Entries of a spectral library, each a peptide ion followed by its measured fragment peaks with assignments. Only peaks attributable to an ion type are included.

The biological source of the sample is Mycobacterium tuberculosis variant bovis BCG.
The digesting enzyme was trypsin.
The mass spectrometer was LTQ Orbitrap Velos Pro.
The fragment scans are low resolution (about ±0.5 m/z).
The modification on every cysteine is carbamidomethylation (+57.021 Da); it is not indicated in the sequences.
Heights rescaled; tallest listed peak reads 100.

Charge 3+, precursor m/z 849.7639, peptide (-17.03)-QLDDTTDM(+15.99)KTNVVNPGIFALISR
375.3	5.86 y3
487.5	14.26 y9++
544.5	14.09 y10++
556.2	7.14 b5
559.4	7.88 y5
639.3	5.79 b6-H2O
681.4	100.00 b12++
706.4	23.89 y6
707.5	8.72 y6 isotope
731.0	31.18 b13++
787.7	8.92 b14++
815.1	5.56 y15++
819.5	10.60 y7
820.4	3.80 y7 isotope
876.5	4.76 y8
919.4	4.81 b8
946.2	5.92 y17++
973.6	57.62 y9
974.6	22.78 y9 isotope
1087.6	78.37 y10
1088.7	31.15 y10 isotope
1143.8	14.15 b21++
1186.7	18.77 y11
1187.7	9.97 y11 isotope
1262.6	6.99 b11
1263.4	4.35 b11 isotope
1361.6	17.83 b12
1362.6	8.68 b12 isotope
1460.5	14.20 b13
1461.7	7.14 b13 isotope
1574.7	12.83 b14
1575.7	6.69 b14 isotope
ID confidence: high

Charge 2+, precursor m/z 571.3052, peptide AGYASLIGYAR
292.1	8.95 b3
363.1	10.46 b4
409.3	25.73 y3
466.3	100.00 y4
467.3	19.29 y4 isotope
507.4	12.76 y9++
562.5	75.00 precursor-H2O++
579.4	63.09 y5
580.4	17.18 y5 isotope
658.4	14.06 b7-H2O
676.4	51.32 b7
677.4	19.45 b7 isotope
692.5	18.54 y6
733.4	14.84 b8
779.5	41.04 y7
780.5	13.07 y7 isotope
850.5	16.86 y8
ID confidence: high

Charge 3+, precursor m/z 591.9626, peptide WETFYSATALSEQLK
316.1	7.31 b2
388.3	6.03 y3
445.4	13.25 y8++
484.9	20.79 b8-H2O++
493.6	12.60 b8++
517.3	30.82 y4
518.3	6.99 y4 isotope
520.4	100.00 b9-H2O++
529.4	18.87 b9++
564.3	5.71 b4
604.3	72.81 y5
605.3	21.91 y5 isotope
629.5	22.01 b11++
717.4	65.66 y6
718.4	20.58 y6 isotope
721.1	29.37 y13-H2O++
727.2	14.69 b5
728.3	6.03 b5 isotope
770.5	5.50 y7-H2O
788.4	18.82 y7
789.5	5.88 y7 isotope
814.6	30.62 b14++
885.3	11.37 b7
886.4	5.12 b7 isotope
986.4	5.85 b8
1057.4	21.46 b9
1058.5	11.16 b9 isotope
ID confidence: high